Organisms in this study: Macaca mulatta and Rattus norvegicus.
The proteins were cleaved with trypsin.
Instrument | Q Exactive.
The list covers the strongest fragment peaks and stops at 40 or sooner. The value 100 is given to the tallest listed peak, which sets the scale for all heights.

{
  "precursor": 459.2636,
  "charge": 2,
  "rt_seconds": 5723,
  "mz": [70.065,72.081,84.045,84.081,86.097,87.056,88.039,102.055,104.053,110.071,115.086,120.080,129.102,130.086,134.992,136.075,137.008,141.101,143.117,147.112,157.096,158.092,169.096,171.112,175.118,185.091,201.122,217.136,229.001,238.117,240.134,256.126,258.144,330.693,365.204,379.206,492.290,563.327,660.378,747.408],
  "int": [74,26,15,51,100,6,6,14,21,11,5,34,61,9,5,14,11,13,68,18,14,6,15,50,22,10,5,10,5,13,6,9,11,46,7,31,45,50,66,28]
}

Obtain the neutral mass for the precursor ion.
916.513 Da = 2 × (m/z − 1.00728).

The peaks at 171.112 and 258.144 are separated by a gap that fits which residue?
That is a gap of 87.032, so it matches serine (S) (residue mass 87.032).

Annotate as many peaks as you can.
{"175.118": "y1", "379.206": "y3", "492.290": "y4", "563.327": "y5", "660.378": "y6", "330.693": "y6++", "747.408": "y7", "171.112": "b2", "258.144": "b3", "158.092": "y1-NH3", "365.204": "y7-H2O++", "240.134": "b3-H2O", "143.117": "a2", "141.101": "internal-PA-CO", "157.096": "internal-SP-CO", "169.096": "internal-PA", "185.091": "internal-SP", "201.122": "internal-LS", "238.117": "internal-SPA-H2O", "256.126": "internal-SPA", "70.065": "Imm-P", "86.097": "Imm-L/I", "120.080": "Imm-F"}

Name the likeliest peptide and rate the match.
GLSPALGFR
Confidence: high

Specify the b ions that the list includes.
b2 and b3.